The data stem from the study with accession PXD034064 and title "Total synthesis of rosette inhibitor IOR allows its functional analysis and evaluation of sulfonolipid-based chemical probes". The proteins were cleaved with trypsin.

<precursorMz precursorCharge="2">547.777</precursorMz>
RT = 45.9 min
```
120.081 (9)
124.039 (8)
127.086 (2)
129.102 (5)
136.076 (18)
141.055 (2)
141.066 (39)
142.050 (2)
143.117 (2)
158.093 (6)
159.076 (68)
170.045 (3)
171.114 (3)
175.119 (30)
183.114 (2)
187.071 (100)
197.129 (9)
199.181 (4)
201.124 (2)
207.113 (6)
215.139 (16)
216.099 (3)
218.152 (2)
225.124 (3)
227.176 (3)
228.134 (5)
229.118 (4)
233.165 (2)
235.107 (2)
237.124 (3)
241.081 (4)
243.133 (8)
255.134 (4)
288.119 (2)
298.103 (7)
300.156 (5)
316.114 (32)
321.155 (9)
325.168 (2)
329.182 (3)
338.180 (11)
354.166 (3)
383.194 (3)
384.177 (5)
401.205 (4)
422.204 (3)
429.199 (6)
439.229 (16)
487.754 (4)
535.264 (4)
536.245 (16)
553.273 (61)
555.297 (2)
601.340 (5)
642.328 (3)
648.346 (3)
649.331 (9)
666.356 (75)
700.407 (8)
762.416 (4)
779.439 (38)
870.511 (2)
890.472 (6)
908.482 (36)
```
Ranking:
* GEELLNTYR (prob. 99%)
Monoisotopic mass: 1093.5404 Da
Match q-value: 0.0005
Protein's organism: Salpingoeca rosetta
Measured neutral mass: 1093.539 Da
Peaks accounted for: 175.119 y1 | 338.180 y2 | 439.229 y3 | 553.273 y4 | 666.356 y5 | 779.439 y6 | 908.482 y7 | 187.071 b2 | 316.114 b3 | 429.199 b4 | 158.093 y1-NH3 | 321.155 y2-NH3 | 422.204 y3-NH3 | 535.264 y4-H2O | 536.245 y4-NH3 | 648.346 y5-H2O | 649.331 y5-NH3 | 325.168 y5-NH3++ | 762.416 y6-NH3 | 890.472 y7-H2O | 298.103 b3-H2O | 159.076 a2 | 288.119 a3 | 401.205 a4 | 199.181 int LL-CO | 215.139 int EL-CO | 216.099 int NT | 225.124 int EL-H2O | 227.176 int LL | 228.134 int LN | 243.133 int EL | 329.182 int LNT | 136.076 imm. Y